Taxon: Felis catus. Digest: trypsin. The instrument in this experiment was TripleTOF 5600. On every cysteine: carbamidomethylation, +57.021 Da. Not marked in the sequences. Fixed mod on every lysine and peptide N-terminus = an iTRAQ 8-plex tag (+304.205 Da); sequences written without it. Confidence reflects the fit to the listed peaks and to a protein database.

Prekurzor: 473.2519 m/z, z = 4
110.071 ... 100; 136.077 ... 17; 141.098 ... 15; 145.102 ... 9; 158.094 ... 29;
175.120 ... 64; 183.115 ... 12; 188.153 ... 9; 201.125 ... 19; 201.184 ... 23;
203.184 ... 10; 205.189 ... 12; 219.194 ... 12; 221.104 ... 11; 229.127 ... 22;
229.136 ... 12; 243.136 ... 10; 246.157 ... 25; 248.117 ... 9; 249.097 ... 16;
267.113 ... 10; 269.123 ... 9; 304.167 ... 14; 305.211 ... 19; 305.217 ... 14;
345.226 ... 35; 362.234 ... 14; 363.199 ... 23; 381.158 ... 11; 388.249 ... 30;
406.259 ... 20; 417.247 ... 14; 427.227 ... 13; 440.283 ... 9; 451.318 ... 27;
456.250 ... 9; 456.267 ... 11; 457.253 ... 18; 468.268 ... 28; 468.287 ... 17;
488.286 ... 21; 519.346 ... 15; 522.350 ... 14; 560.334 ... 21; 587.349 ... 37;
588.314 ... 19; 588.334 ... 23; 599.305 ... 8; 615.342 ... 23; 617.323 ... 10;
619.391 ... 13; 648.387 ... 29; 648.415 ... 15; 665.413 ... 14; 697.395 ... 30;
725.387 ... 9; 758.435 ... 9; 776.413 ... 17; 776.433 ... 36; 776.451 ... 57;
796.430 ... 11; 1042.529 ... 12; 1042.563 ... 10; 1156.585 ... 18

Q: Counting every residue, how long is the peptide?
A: Residue count: 13.

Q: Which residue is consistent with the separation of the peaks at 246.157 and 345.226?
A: They sit 99.069 apart, and that matches valine (V) (residue mass 99.068).

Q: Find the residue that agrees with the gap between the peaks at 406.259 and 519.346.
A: They sit 113.087 apart, and that matches leucine or isoleucine (L/I) (residue mass 113.084).

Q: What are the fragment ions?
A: 110.07 imm H; 158.09 y1-NH3; 175.12 y1; 229.13 y2-NH3; 246.16 y2; 305.21 intact tag; 345.23 y3; 406.26 b1; 456.25 y4-H2O; 457.25 b5++; 519.35 b2; 587.35 y5; 648.39 b3; 758.44 b4-H2O; 776.45 b4; 1042.56 b6; 1156.59 b7

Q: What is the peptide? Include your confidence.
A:
* TLEQHENFIEVAR | firm, 99%

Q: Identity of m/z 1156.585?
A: The ion observed at m/z 1156.585 is b7. It represents the first 7 residues (TLEQHEN), charge 1+.

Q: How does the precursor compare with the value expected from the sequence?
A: Expected m/z 473.2560; deviation -8.7 ppm.